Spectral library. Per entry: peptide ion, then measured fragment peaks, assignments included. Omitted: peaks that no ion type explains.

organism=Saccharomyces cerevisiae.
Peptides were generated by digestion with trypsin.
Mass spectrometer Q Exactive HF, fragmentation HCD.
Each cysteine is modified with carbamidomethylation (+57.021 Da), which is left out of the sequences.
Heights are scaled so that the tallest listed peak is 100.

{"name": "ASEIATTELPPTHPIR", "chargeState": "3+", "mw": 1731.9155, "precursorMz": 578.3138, "mzs": [110.072, 131.082, 141.066, 159.077, 175.120, 185.092, 199.072, 203.103, 215.139, 217.081, 231.097, 243.134, 270.109, 288.119, 332.145, 360.712, 385.259, 403.181, 409.238, 720.416, 817.468, 930.556, 1059.598], "intensities": [7, 7, 12, 10, 7, 7, 6, 5, 8, 6, 9, 8, 29, 18, 6, 7, 10, 6, 55, 25, 100, 11, 6], "ion": ["imm H", "a2", "b2-H2O", "b2", "y1", "internal TT-H2O", "internal SE-H2O", "internal TT", "internal EI-CO", "internal SE", "internal TE", "internal EI", "b3-H2O", "b3", "internal TTE", "y6²⁺", "y3", "internal ATTE", "y7²⁺", "y6", "y7", "y8", "y9"]}
Chance of being right: 99%